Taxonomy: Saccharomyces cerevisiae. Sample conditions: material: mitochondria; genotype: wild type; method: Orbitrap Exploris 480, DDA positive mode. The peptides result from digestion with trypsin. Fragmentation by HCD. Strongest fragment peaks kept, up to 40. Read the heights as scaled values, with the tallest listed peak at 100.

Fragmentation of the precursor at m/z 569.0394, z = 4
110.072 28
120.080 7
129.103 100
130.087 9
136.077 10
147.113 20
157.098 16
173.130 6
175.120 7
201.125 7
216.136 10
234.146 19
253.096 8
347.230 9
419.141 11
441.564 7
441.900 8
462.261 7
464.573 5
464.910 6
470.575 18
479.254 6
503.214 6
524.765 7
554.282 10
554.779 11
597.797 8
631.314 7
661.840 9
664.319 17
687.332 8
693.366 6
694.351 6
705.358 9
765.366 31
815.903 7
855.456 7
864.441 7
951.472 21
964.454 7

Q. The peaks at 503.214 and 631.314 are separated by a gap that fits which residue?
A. Peak-to-peak difference 128.100; matches lysine (K), residue mass 128.095.

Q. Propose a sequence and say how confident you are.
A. SKDGDKVNLLHDSVTSDDISK
Confidence: confident

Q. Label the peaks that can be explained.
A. y1 = 147.113 | y2 = 234.146 | y3 = 347.230 | y4 = 462.261 | y6 = 664.319 | y7 = 765.366 | y8 = 864.441 | y9 = 951.472 | b2 = 216.136 | b5 = 503.214 | b6 = 631.314 | b9 2+ = 479.254 | b12 2+ = 661.840 | b12 3+ = 441.564 | b13 2+ = 705.358 | b13 3+ = 470.575 | y1-H2O = 129.103 | y1-NH3 = 130.087 | int(VT-CO) = 173.130 | int(VT) = 201.125 | int(HD) = 253.096 | int(TSDD) = 419.141 | imm(H) = 110.072 | b12 3+ isotope = 441.900

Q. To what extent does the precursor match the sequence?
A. Calculated m/z 569.0368 implies an error of +4.5 ppm.

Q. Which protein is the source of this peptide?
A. Heat shock protein 78, mitochondrial (HSP78, P33416), residues 454 to 474.